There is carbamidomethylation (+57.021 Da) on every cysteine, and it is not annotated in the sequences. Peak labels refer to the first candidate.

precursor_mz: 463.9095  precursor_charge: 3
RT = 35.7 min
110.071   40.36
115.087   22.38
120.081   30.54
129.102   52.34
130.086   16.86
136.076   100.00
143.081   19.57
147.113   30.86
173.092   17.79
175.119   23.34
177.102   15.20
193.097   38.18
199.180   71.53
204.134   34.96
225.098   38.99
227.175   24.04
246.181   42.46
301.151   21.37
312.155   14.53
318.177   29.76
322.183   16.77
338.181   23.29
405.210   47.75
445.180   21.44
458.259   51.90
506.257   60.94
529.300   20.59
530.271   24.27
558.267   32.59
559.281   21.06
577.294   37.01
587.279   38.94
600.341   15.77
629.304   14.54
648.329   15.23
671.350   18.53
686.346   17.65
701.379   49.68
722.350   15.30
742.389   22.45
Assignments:
136.08 → immonium Y
199.18 → internal-IL-CO
506.26 → y5
129.10 → y1-H2O
405.21 → y4
110.07 → immonium H
225.10 → internal-SH
193.10 → a2
577.29 → y6
204.13 → y2
558.27 → b5
147.11 → y1
318.18 → y3
530.27 → a5
227.18 → internal-IL
338.18 → internal-SHI
742.39 → b7
115.09 → internal-AA-CO
445.18 → b4
301.15 → y3-NH3
559.28 → y6-H2O
143.08 → internal-AA
671.35 → b6
173.09 → internal-AT
130.09 → y1-NH3
648.33 → y7
Putative peptide: GYSHILAAATSNGK - very high
Chemical formula: C60H96N18O20
Error: +1.3 ppm
Cleavages seen: 10 of 13
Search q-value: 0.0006
Observed mass: 1388.707 Da
Residues the ladder does not order: G1-H4

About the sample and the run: Proteins were proteolysed with trypsin. The spectra come from Q Exactive, and fragmentation was by HCD.